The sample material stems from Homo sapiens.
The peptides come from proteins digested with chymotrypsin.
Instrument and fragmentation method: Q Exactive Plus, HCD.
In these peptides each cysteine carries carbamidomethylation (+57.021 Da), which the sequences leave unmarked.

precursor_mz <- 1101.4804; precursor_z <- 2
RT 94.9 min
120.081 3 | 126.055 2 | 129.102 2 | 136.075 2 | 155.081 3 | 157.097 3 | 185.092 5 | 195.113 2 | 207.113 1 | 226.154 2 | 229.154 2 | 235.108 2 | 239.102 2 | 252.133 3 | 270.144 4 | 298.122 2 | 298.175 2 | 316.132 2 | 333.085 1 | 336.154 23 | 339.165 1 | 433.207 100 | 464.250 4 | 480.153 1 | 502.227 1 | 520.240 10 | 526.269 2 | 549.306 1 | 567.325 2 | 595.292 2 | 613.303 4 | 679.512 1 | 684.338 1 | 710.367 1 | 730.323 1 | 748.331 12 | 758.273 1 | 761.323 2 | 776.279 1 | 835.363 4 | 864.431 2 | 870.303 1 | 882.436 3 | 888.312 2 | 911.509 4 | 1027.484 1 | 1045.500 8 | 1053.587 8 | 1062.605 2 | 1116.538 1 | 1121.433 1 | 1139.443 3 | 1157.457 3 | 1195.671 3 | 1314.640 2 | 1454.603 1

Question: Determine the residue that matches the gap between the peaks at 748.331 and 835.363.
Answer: The gap is 87.032, which matches serine (S), residue mass 87.032.

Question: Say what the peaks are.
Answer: 239.10 y2, 336.15 y3, 433.21 y4, 520.24 y5, 748.33 y7, 835.36 y8, 1045.50 y10, 1116.54 y11, 1314.64 y13, 235.11 b2, 888.31 b8, 1157.46 b11, 502.23 y5-18, 730.32 y7-18, 1027.48 y10-18, 870.30 b8-18, 1139.44 b11-18, 207.11 a2, 155.08 internal PG, 157.10 internal SP-28, 185.09 internal SP, 195.11 internal PP, 252.13 internal PPG, 270.14 internal PTA, 298.12 internal SPM-18, 298.18 internal PLS, 316.13 internal SPM, 333.09 internal N(deam)GC, 339.17 internal SPPG, 480.15 internal FN(deam)GC, 526.27 internal PLSPM, 613.30 internal PLSPMS, 120.08 imm(F), 136.08 imm(Y)

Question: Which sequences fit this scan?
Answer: AYFN(deam)GCSSPTAPLSPMSPPGY
Est. probability: 0.90

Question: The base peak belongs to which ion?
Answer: m/z 433.207 is y4: the last 4 residues (PPGY), charge 1+.

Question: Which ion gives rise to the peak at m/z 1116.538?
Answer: You are looking at y11 at m/z 1116.538, which corresponds to the last 11 residues (APLSPMSPPGY), charge 1+.

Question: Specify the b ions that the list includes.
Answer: b2, b8 and b11.

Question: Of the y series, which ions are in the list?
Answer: y2, y3, y4, y5, y7, y8, y10, y11 and y13.